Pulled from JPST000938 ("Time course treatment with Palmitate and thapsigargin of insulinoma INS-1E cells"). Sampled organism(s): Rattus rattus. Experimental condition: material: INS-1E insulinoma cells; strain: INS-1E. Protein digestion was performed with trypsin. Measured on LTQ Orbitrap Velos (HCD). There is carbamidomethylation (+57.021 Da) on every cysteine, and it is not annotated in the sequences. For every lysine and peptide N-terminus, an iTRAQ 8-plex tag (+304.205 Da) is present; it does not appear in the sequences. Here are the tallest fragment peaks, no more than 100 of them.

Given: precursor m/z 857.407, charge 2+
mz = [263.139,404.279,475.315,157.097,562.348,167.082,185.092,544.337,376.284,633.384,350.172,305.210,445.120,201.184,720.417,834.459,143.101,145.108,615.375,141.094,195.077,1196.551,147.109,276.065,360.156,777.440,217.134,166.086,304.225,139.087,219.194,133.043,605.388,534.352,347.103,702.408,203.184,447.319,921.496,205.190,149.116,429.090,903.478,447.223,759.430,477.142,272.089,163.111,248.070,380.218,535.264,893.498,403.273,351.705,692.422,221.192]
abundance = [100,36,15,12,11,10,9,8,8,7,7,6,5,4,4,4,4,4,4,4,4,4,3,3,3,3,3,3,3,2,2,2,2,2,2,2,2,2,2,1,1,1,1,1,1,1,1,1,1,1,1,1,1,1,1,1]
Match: VASASGGSCDAPSPF - very high, 99%
Modifications: only the fixed ones
Molecular formula: C65[13C]7H112N19[15N]O26S
Share of listed intensity explained: 83%
Bonds covered: 13 of 14
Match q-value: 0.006
Precursor neutral mass: 1712.799 Da
Residues the ladder does not order: C9-D10
Marked peaks: {"imm. C(cam)": 133.043, "PS-CO internal": 157.097, "y1": 166.086, "PS-H2O internal": 167.082, "PS internal": 185.092, "SC internal": 248.070, "y2": 263.139, "CD internal": 276.065, "tag ion": 305.210, "CDA internal": 347.103, "y3": 350.172, "a1": 376.284, "b1": 404.279, "y4": 447.223, "a2": 447.319, "b2": 475.315, "a3": 534.352, "b3-H2O": 544.337, "b3": 562.348, "a4": 605.388, "b4-H2O": 615.375, "b4": 633.384, "a5": 692.422, "b5-H2O": 702.408, "b5": 720.417, "b6-H2O": 759.430, "b6": 777.440, "b7": 834.459, "a8": 893.498, "b8-H2O": 903.478, "b8": 921.496, "b10": 1196.551}